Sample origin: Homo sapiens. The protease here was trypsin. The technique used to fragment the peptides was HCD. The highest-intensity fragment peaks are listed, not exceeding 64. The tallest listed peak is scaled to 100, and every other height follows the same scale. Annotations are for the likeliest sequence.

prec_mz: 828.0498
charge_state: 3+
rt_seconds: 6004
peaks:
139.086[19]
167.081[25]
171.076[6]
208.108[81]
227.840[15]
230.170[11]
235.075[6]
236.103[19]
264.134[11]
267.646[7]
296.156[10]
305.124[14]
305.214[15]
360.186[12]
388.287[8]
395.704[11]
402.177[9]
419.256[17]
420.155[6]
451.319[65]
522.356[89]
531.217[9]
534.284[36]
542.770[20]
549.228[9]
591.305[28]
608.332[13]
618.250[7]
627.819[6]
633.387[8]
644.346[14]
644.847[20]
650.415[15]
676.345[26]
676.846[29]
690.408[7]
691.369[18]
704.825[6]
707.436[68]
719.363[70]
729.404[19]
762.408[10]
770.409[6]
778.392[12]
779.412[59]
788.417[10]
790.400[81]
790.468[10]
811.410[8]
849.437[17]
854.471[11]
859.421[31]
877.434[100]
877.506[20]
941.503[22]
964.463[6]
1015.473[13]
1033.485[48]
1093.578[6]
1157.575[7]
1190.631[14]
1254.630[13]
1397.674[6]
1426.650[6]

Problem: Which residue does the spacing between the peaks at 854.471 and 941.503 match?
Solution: Measured gap 87.032 versus residue mass 87.032: a match to serine (S).

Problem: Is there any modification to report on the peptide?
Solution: Yes. What should be reported: a TMTpro tag on the N-terminus, phosphorylation on S8, oxidation on M14 and a TMTpro tag on K18.

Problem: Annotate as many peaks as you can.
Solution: y1 +K(tmtpro) 451.319, y2 +A 522.356, y3 +Q 650.415, y4 +G 707.436, y5 +M(ox) 854.471, y6 +S 941.503, y8 +SE 1157.575, y9 +P 1254.630, y9^2 627.819, y10^2 +P 676.345, b1 +(tmtpro)-N 419.256, b2 +D 534.284, b3 +G 591.305, b4 +Q 719.363, b5 +A 790.400, b6 +S 877.434, b7 +S 964.463, y3-NH3 633.387, y4-NH3 690.408, y5-CH4SO 790.468, y6-CH4SO 877.506, y8-CH4SO 1093.578, y9-CH4SO 1190.631, y10-CH4SO^2 644.346, b6-H2O 859.421, b8-H3PO4 1033.485, a4 691.369, a5 762.408, a6 849.437, int. SM(ox) 235.075, int. SM(ox)GQ 420.155, whole tag 305.214, y10-CH4SO^2 13C 644.847, y10^2 13C 676.846

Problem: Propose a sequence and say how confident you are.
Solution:
* (tmtpro)-NDGQASSS(ph)PPSESM(ox)GQAK(tmtpro) 98%